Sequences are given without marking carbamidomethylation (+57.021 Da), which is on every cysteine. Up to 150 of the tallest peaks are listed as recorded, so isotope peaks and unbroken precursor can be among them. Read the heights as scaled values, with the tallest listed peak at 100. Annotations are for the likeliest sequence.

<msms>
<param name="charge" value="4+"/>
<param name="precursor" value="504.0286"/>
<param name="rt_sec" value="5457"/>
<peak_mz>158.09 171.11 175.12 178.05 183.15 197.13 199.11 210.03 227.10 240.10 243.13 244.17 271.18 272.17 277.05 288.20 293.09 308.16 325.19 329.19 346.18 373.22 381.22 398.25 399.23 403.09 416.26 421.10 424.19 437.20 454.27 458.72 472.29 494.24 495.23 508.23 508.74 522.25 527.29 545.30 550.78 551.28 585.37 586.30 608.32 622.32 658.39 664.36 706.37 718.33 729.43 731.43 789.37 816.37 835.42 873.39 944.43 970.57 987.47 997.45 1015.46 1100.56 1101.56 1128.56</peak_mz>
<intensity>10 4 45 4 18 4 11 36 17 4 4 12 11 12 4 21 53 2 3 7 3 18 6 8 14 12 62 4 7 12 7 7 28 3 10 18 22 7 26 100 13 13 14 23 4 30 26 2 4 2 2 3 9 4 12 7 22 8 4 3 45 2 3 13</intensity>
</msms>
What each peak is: 158.09 -> y1-17, 175.12 -> y1, 271.18 -> y2-17, 288.20 -> y2, 398.25 -> y3-18, 399.23 -> y3-17, 416.26 -> y3, 454.27 -> b4, 527.29 -> y4-18, 545.30 -> y4, 550.78 -> b10^2, 551.28 -> b10^2+i, 586.30 -> b11^2, 658.39 -> y5, 970.57 -> y9, 1100.56 -> b10, 1101.56 -> b10+i
Best candidate: KVPEFFASHGAALLEQIR - 99%
Elemental formula: C93H145N25O25
Theoretical neutral mass: 2012.0843 Da
Mass error: +0.5 ppm
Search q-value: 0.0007
From protein: Apolipoprotein B-100 (LOC106571178, A0A1S3M854)
Location: 3114-3131
Observed mass: 2012.085 Da

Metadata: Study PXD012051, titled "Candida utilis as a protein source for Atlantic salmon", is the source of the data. Sample source (organism): Salmo salar. Atlantic salmon were fed a fishmeal control diet or diets with soybean meal and/or Candida utilis yeast to study distal intestine responses and plasma proteome changes. Plasma from four fish per diet (fishmeal, soybean meal, soybean meal plus 200 g/kg C. utilis, fishmeal plus 200 g/kg C. utilis) was sampled after 30 days of feeding and analysed by label-free proteomics. Recorded for this sample: material: blood plasma. Proteins were subjected to digestion with trypsin. Spectra from Q Exactive.